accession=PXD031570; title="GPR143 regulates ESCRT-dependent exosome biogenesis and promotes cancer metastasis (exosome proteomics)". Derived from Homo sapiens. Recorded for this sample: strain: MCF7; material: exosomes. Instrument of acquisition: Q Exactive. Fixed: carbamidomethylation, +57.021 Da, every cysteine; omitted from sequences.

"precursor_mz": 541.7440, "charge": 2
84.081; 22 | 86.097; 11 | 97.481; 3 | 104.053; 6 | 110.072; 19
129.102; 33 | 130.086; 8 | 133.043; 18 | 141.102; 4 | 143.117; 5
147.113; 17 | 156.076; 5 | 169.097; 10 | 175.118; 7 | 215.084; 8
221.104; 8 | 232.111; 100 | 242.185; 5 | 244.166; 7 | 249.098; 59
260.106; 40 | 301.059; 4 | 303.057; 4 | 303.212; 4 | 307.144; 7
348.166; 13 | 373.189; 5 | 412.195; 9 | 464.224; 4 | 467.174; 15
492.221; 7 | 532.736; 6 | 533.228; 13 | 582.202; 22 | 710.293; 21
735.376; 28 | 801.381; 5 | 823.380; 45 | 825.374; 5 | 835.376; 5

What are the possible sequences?
CVLKDCCK
Confidence in the match: confident, 99%
Runners-up: none close

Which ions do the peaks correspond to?
84.08: Imm-K-NH3
86.10: Imm-L/I
129.10: y(1)-H2O
130.09: y(1)-NH3
133.04: a(1)
147.11: y(1)
232.11: a(2)
242.19: int. LK
260.11: b(2)
307.14: y(2)
373.19: b(3)
412.20: y(6)++
467.17: y(3)
532.74: prec-H2O++
533.23: prec-NH3++
582.20: y(4)
710.29: y(5)
823.38: y(6)

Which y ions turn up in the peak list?
y1, y2, y3, y4, y5 and y6.

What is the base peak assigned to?
The peak at m/z 232.111 comes from a(2), that is, the first 2 residues (CV), charge 1+, minus CO.